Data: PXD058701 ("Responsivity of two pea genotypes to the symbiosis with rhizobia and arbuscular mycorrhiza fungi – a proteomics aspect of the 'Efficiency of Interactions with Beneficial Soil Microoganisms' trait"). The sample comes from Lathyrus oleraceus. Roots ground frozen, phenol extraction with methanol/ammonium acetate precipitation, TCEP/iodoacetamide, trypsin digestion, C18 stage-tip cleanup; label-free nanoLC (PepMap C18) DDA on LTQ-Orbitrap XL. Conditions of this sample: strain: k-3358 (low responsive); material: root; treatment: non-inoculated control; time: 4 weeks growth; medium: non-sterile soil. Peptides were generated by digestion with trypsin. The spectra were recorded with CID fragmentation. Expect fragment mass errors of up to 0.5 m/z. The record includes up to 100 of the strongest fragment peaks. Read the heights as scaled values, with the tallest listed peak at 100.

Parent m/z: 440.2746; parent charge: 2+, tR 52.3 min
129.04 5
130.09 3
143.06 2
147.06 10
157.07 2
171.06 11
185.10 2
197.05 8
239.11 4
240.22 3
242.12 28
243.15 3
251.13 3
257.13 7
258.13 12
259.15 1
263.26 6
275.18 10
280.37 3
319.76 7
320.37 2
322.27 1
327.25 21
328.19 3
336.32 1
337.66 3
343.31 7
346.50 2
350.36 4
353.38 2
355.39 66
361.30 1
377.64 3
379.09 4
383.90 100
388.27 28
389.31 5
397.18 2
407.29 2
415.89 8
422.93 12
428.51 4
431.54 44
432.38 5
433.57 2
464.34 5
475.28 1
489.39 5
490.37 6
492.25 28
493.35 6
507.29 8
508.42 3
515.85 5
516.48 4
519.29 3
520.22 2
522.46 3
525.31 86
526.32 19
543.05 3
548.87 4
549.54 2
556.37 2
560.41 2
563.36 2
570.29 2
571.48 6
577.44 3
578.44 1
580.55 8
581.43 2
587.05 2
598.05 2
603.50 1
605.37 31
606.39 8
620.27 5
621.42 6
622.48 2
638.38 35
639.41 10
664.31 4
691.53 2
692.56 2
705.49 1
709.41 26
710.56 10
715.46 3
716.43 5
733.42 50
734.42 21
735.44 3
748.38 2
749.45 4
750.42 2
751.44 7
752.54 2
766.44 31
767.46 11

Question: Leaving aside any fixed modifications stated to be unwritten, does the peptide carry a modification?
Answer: None to report.

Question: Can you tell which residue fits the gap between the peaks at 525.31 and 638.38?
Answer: Here the gap is 113.07, a match for leucine or isoleucine (L/I) with its residue mass of 113.08.

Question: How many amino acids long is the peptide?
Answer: The peptide has 8 residues.

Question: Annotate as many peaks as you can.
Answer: 147.06 is y1, 275.18 is y2, 388.27 is y3, 525.31 is y4, 638.38 is y5, 709.41 is y6, 355.39 is y6^2, 766.44 is y7, 383.90 is y7^2, 171.06 is b2, 242.12 is b3, 492.25 is b5, 605.37 is b6, 733.42 is b7, 257.13 is y2-H2O, 258.13 is y2-NH3, 749.45 is y7-NH3, 715.46 is b7-H2O, 716.43 is b7-NH3, 143.06 is a2, 327.25 is a4, 431.54 is p-H2O^2, 389.31 is y3 isotope, 493.35 is b5 isotope, 526.32 is y4 isotope, 606.39 is b6 isotope, 639.41 is y5 isotope, 710.56 is y6 isotope, 734.42 is b7 isotope, 750.42 is y7-NH3 isotope, 767.46 is y7 isotope

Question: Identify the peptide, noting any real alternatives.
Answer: LGAIHIQK
Confidence: secure, 99%
Other possibilities: none